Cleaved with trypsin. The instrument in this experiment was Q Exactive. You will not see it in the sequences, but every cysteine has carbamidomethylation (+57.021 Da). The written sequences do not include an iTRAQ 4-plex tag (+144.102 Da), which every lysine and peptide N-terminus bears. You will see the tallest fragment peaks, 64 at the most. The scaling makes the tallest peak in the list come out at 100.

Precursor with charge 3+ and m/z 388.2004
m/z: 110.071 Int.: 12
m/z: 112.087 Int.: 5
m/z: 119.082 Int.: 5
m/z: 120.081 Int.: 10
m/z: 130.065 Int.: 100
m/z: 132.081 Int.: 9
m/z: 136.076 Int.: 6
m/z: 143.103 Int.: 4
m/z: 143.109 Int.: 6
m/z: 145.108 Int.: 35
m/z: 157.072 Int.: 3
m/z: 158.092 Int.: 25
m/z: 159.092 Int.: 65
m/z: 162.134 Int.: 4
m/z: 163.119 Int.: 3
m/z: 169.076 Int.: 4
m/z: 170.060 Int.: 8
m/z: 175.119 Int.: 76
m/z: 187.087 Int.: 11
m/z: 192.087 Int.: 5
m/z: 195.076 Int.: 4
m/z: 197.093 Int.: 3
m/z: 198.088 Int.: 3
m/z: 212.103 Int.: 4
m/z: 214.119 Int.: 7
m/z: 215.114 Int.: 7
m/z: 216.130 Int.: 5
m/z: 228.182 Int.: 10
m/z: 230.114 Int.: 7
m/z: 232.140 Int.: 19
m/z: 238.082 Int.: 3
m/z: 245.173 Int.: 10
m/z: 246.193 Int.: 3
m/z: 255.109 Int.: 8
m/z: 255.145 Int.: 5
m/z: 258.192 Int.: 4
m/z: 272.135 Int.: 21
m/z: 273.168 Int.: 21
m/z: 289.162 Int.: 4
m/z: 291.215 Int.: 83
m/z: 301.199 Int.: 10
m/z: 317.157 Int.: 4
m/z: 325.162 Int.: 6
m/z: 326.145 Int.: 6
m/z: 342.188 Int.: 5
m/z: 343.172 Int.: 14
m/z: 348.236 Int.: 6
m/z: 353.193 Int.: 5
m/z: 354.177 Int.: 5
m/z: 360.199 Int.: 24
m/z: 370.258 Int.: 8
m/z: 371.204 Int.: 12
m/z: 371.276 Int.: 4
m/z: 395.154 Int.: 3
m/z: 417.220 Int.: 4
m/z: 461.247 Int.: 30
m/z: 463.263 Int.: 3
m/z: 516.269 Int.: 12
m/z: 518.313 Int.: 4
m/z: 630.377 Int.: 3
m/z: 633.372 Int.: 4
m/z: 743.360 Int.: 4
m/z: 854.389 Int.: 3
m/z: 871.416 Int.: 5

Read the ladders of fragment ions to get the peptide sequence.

Since the precursor at m/z 388.2004 has charge 3+, its neutral mass is 1161.579 Da.

y ladder as read from the C-terminus, with water plus a proton (19.018) as the base:
y1 175.119: +156.101 = R
y2 232.140: +57.021 = G
y3 360.199: +128.059 = Q
y4 461.247: +101.048 = T
Delta mass, final y ion to intact peptide (MH+): 701.34 = an unresolved gap

b-ion series, N-terminus onward, starting at 1.007 (a proton):
b1 273.168: +272.161 = Q with the terminal +144.10
b3 516.269: +243.101 = possibly D + Q, or E + N, or G + W

The complement of y 461.247 lies 186.08 from b 516.269: W

The steps fix Q[243.101]WTQGR, where a mass stands for residues that they leave open.

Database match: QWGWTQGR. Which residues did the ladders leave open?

The gap of 243.101 is WG, calculated 243.101.
Total: 1161.580 Da calculated, 1161.579 Da from the precursor.

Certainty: very strong
Identified fragments:
ion	m/z
y1	175.119
W immonium	159.092
cleaved tag	145.108
y4	461.247
y1-NH3	158.092
y3	360.199
b1	273.168
y2	232.140
y3-NH3	343.172
b3	516.269
a1	245.173
y2-NH3	215.114
R-NH3 immonium	112.087
y3-H2O	342.188